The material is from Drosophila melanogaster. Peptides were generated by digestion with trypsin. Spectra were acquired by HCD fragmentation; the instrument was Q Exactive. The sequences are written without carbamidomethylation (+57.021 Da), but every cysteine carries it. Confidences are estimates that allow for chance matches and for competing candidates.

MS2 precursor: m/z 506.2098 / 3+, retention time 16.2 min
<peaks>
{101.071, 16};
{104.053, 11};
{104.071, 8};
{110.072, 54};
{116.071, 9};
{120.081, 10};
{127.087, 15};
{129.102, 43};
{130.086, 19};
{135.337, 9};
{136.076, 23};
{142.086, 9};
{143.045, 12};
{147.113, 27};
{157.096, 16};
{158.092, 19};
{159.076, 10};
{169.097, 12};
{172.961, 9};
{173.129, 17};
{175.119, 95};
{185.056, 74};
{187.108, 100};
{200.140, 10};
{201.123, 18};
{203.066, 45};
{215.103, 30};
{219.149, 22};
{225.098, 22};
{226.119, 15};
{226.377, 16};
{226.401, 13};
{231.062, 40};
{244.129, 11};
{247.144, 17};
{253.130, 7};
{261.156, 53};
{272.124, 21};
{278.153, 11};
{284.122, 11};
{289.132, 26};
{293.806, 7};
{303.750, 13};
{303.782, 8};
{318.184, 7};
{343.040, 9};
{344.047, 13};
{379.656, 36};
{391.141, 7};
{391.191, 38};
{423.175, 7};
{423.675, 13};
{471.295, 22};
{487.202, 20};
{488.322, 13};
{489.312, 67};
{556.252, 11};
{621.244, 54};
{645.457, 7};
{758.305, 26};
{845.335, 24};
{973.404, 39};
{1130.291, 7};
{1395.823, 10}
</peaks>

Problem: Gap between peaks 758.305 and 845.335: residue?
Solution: The spacing comes out at 87.030. That corresponds to serine (S), residue mass 87.032.

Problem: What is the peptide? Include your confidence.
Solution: DDVDVGASHDDSER (confident, 99%)

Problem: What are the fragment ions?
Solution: y1 (175.119), y3 (391.191), y5 (621.244), y6 (758.305), y6++ (379.656), y7 (845.335), y7++ (423.175), y9 (973.404), y9++ (487.202), b2 (231.062), y1-NH3 (158.092), a2 (203.066), internal-DVG (272.124), Imm-H (110.072)